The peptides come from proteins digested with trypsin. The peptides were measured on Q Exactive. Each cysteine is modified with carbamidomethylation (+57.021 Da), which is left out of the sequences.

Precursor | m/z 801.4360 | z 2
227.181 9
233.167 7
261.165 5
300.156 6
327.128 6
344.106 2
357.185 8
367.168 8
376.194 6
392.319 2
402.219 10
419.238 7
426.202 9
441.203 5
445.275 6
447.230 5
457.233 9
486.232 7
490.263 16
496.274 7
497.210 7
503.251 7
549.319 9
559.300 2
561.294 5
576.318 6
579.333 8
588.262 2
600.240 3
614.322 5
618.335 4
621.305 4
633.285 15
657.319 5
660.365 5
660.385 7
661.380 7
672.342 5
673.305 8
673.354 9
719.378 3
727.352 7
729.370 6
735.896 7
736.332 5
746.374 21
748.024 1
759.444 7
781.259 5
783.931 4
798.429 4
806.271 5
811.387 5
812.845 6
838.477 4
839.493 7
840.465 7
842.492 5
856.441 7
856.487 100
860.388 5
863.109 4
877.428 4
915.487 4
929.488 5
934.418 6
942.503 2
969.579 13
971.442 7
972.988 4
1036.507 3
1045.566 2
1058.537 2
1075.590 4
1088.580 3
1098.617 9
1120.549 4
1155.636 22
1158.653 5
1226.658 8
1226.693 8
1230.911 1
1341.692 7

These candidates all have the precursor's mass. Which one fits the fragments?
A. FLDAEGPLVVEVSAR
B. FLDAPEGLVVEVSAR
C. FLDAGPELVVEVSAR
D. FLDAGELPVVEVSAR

D: FLDAGELPVVEVSAR.

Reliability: firm, 99%
Peak identities: [(233.167, "a2+"), (300.156, "int LDA"), (376.194, "b3+"), (447.230, "b4+"), (486.232, "b5-H2O+"), (561.294, "y5+"), (633.285, "b6+"), (660.365, "y6+"), (719.378, "y14-NH3++"), (746.374, "b7+"), (759.444, "y7+"), (838.477, "y8-H2O+"), (856.487, "y8+"), (942.503, "b9+"), (969.579, "y9+"), (1098.617, "y10+"), (1155.636, "y11+"), (1226.658, "y12+"), (1341.692, "y13+")]